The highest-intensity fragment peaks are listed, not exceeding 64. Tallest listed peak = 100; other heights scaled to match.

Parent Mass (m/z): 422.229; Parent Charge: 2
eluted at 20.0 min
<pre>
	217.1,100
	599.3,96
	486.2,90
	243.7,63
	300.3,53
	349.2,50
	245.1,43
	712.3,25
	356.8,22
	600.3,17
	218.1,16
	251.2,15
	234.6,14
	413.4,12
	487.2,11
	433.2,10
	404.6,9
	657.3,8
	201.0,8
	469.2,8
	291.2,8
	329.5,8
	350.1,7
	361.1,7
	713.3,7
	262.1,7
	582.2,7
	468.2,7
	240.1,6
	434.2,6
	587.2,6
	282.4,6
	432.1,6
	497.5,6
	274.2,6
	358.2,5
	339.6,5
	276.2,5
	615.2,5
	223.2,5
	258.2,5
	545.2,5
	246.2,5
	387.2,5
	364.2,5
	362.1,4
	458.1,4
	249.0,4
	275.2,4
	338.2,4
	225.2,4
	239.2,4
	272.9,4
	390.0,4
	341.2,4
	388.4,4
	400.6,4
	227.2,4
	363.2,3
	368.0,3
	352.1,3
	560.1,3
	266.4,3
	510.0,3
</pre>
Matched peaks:
y2 +SR: 262.1
y3 +S: 349.2
y4 +H: 486.2
y4^2: 243.7
y5 +L: 599.3
y5^2: 300.3
y6 +L: 712.3
y6^2: 356.8
b2 +ML: 245.1
b3 +L: 358.2
y4-H2O: 468.2
y4-NH3: 469.2
y4-H2O^2: 234.6
b2-H2O: 227.2
a2: 217.1
p-H2O^2: 413.4
y3 13C: 350.1
y4 13C: 487.2
y5 13C: 600.3
y6 13C: 713.3
Proposed sequence: MLLHSSR, 99%
PTMs: none | Cleavages seen: 5 of 6 | From protein: Regulatory protein RapK (rapK, O34930) | Order not fixed by the main ion series: S6-R7

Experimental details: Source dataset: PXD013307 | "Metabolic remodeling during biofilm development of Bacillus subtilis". The origin of the sample is Bacillus subtilis subsp. subtilis NCIB 3610 = ATCC 6051 = DSM 10. Experimental condition: strain: NCIB 3610; material: pellicle biofilm cells; time: 28 h. Digestion enzyme: trypsin. The technique used to fragment the peptides was HCD. Expect fragment mass errors of up to 0.5 m/z.